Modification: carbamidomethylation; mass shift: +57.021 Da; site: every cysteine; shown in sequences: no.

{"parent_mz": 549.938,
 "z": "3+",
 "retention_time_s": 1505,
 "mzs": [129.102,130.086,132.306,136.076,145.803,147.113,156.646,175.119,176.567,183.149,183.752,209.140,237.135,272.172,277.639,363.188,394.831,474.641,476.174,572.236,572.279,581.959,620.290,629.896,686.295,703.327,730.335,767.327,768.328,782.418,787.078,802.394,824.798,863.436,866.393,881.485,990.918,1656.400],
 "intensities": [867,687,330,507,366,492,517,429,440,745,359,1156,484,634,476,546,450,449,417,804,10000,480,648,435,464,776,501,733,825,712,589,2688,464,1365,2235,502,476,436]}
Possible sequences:
1. REATNPLVM[+15.9949]QEESK - 90%
PTMs: oxidation on M9
Elemental formula: C67H114N20O26S
Order taken from the database: R1-N5, P6-L7, Q10-E11, E12-S13
Annotated peaks:
129.102	y_1-18
130.086	y_1-17
147.113	y_1
277.639	b_5-18^2+
363.188	y_3
572.279	b_5
620.290	y_5
703.327	y_6-64
767.327	y_6
782.418	b_7
802.394	y_7-64
866.393	y_7
881.485	b_8

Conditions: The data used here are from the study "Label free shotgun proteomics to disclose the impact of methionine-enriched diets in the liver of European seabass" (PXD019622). The sample under study is from Dicentrarchus labrax. Sample conditions: material: liver; time: 85 days of feeding. The digesting enzyme was trypsin. The mass spectrometer used for acquisition was Q Exactive.